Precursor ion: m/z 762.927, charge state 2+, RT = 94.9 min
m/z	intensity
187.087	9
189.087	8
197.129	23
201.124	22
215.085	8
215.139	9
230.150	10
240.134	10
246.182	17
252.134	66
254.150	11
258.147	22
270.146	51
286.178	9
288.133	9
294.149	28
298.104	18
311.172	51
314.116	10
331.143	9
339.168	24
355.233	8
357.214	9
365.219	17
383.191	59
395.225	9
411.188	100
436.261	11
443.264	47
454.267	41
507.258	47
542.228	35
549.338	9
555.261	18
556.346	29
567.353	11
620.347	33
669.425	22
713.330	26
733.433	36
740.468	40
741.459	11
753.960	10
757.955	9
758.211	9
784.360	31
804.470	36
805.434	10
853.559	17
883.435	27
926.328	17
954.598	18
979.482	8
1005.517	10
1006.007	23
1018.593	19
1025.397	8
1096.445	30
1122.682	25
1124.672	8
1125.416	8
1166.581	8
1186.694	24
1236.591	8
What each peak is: 294.149: y2; 620.347: y6; 733.433: y7; 804.470: y8; 1186.694: y12; 339.168: b4; 507.258: b6; 1018.593: b11; 230.150: y2-CH4SO; 443.264: y5-CH4SO; 556.346: y6-CH4SO; 740.468: y8-CH4SO; 853.559: y9-CH4SO; 954.598: y10-CH4SO; 311.172: a4
Sequences that fit:
1) [Gln->pyro-Glu]-QGAVPATIAIIGGVM[Oxidation]K (90%)
Modified residues: cyclisation to pyroglutamate on the N-terminus and oxidation on M15
Formula: C68H117N17O20S
Theoretical neutral mass: 1523.8382 Da
Share of listed intensity explained: 33%
Cleavages seen: 7 of 15
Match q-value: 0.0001
Measured neutral mass: 1523.839 Da

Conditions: Conditions of this sample: organism: Escherichia coli prey with Bdellovibrio bacteriovorus predator; strain: B. bacteriovorus HD100 Δbd0875 on E. coli S17-1; material: empty bdelloplasts enriched by Percoll gradient; genotype: predator deletion of bd0875 (MIDAS adhesin). Cleaved with trypsin. Fragment spectra were generated by HCD and measured on Q Exactive.